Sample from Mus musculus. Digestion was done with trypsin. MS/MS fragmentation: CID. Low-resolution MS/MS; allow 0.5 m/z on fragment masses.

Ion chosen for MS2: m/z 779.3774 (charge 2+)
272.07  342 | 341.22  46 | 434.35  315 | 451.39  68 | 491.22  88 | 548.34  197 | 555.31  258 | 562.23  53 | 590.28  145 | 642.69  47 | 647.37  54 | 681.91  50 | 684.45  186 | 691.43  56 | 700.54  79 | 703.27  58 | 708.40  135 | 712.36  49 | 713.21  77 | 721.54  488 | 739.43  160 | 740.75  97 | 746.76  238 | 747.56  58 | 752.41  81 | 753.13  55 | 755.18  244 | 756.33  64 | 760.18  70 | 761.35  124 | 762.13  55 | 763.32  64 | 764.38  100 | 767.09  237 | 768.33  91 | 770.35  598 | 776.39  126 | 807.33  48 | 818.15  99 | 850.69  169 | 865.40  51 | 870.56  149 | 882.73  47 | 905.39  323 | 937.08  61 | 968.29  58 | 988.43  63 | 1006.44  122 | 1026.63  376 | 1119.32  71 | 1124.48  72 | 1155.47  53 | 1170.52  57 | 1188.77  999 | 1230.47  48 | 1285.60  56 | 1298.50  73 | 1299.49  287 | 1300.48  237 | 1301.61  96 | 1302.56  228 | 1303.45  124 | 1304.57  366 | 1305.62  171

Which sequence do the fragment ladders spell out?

The 2+ precursor ion, m/z 779.3774, has neutral mass 1556.740 Da.

With water plus a proton (19.018) as the starting point, the y ladder from the C-terminus reads:
y2 272.07: +253.05 = perhaps P + R (order unknown)
y? 968.29: +696.22 = a gap, left open
y? 1124.48: +156.19 = perhaps R, or G + V (order unknown)
Difference between MH+ and the last y ion: 433.27 = E with the terminal +304.21

b ions read from the N-terminal end; the starting point is a proton (1.007):
b1 434.35: +433.34 = E with the terminal +304.21
b2 491.22: +56.87 = G
b3 590.28: +99.06 = V
b4 647.37: +57.09 = G
b5 776.39: +129.02 = E
b6 905.39: +129.00 = E
b7 1006.44: +101.05 = T

b 1006.44 plus y 272.07 differs from the neutral mass plus two protons by 280.24 = a gap, left open

These singly charged ions give only part of the sequence: [TMTpro]-EGVGEET<gap 280.24><gap 253.05>.

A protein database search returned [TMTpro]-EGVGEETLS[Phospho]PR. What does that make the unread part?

280.24 Da is LS[Phospho], whose residues add up to 280.082.
253.05 Da is PR, whose residues add up to 253.154.
Peptide mass: 1556.741 Da (calculated).

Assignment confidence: firm
Fragment ions:
- 272.07: y2
- 341.22: y3-H3PO4
- 434.35: b1
- 491.22: b2
- 555.31: y5-H3PO4
- 562.23: a3
- 590.28: b3
- 647.37: b4
- 684.45: y6-H3PO4
- 764.38: y6-H2O
- 770.35: parent-H2O++
- 776.39: b5
- 905.39: b6
- 968.29: y8
- 988.43: b7-H2O
- 1006.44: b7
- 1124.48: y10
- 1285.60: b10-H3PO4